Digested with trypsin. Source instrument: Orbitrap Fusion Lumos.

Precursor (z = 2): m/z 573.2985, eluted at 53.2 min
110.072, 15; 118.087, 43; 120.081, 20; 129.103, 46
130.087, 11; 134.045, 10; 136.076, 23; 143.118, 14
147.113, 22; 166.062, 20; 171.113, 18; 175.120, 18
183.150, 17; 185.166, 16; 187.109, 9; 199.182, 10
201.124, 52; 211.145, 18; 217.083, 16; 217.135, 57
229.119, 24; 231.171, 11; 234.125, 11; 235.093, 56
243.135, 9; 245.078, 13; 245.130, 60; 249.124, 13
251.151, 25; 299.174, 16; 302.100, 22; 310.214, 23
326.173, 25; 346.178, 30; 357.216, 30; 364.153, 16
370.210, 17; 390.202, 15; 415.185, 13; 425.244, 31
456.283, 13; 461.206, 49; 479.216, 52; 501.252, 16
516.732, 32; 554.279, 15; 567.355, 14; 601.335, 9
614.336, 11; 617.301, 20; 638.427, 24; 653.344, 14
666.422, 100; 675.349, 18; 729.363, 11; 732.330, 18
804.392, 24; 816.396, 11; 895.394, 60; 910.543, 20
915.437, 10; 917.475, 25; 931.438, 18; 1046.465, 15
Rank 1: VAQAMLDEGLV [90%]
Modifications: none; Formula: C49H84N12O17S; Explained intensity: 11%; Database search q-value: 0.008; Observed mass: 1144.582 Da; Residues whose order the peaks leave open: V1-A2, E8-G9
Ions assigned: y1 = 118.087; a2 = 143.118; b2 = 171.113; y2 = 231.171; b3 = 299.174; b4 = 370.210; b5 = 501.252; b6 = 614.336; b7 = 729.363; b9 = 915.437